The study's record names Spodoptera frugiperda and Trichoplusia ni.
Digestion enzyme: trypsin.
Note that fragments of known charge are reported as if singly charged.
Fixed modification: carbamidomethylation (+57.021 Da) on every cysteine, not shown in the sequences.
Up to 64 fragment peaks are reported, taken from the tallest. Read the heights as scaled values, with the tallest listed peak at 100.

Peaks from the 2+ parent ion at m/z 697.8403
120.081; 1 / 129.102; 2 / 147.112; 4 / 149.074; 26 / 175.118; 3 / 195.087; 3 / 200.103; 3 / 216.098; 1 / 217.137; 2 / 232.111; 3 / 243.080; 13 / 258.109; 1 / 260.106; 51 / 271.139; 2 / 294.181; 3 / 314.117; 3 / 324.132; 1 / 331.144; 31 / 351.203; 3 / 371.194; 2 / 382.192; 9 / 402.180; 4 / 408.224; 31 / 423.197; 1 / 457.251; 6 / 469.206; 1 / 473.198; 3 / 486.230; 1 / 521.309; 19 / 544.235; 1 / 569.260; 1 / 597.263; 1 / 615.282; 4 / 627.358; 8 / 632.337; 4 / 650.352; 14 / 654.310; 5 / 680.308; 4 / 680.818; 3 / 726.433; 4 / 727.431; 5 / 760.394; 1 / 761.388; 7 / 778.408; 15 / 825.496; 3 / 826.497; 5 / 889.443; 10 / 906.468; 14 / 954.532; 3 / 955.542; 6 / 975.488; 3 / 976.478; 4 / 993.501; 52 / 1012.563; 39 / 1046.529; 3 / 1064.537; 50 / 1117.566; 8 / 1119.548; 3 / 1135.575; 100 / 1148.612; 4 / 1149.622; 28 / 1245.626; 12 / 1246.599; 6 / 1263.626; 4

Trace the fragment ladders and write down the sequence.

Since the precursor at m/z 697.8403 has charge 2+, its neutral mass is 1393.666 Da.

Reading from the C-terminal end, the y series starts at water plus a proton (19.018):
y1 147.112: +128.094 = K
y2 294.181: +147.069 = F
y3 351.203: +57.022 = G
y4 408.224: +57.021 = G
y5 521.309: +113.085 = L/I
y6 650.352: +129.043 = E
y7 778.408: +128.056 = Q
y8 906.468: +128.060 = Q
y9 993.501: +87.033 = S
y10 1064.537: +71.036 = A
y11 1135.575: +71.038 = A
y12 1263.626: +128.051 = Q
How far from the last y ion to MH+? 131.05 = M

Starting from a proton (1.007), the b series reads from the N-terminus:
b2 260.106: +259.099 = a gap consistent with C(+57.02) + V, or M + Q
b3 331.144: +71.038 = A
b4 402.180: +71.036 = A

The peptide matched here is MQAASQQEIGGFK; its mass is calculated as 1393.666 Da. Caveat: nothing in these steps tells L from I.

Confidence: almost certain
Peak labels: 120.081 Imm-F; 129.102 y1-H2O; 147.112 y1; 200.103 int(QA); 216.098 int(SQ); 232.111 a2; 243.080 b2-NH3; 258.109 int(QE); 260.106 b2; 271.139 int(QAA); 294.181 y2; 314.117 b3-NH3; 331.144 b3; 351.203 y3; 371.194 int(QEI); 402.180 b4; 408.224 y4; 473.198 int(SQQE); 521.309 y5; 632.337 y6-H2O; 650.352 y6; 760.394 y7-H2O; 761.388 y7-NH3; 778.408 y7; 889.443 y8-NH3; 906.468 y8; 975.488 y9-H2O; 976.478 y9-NH3; 993.501 y9; 1046.529 y10-H2O; 1064.537 y10; 1117.566 y11-H2O; 1135.575 y11; 1245.626 y12-H2O; 1246.599 y12-NH3; 1263.626 y12